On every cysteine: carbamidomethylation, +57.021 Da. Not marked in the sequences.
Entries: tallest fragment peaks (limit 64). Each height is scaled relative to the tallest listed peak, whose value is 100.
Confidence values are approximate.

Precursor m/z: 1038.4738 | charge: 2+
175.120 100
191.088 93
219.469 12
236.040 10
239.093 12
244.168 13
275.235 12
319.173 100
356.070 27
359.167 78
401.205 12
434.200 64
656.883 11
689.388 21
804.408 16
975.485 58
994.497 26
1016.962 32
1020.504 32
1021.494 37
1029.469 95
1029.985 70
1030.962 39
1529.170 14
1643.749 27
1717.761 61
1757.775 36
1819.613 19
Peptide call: RSDGTPQASPLTCGVDDSGR
Match confidence: 0.60
Could also be: n/a
Peaks accounted for: 319.173 = y3, 175.120 = y1, 1029.469 = parent-H2O++, 359.167 = b3, 434.200 = y4, 1717.761 = y17, 1757.775 = b17, 1643.749 = y16-NH3

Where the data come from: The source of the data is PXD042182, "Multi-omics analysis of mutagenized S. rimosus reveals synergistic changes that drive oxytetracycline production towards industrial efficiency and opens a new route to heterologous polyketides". Sample species: Streptomyces rimosus subsp. rimosus. Proteins were digested with trypsin. Which instrument? Q Exactive HF. Peaks come from MaxQuant's processed lists, in which most multiply charged fragments are given as 1+.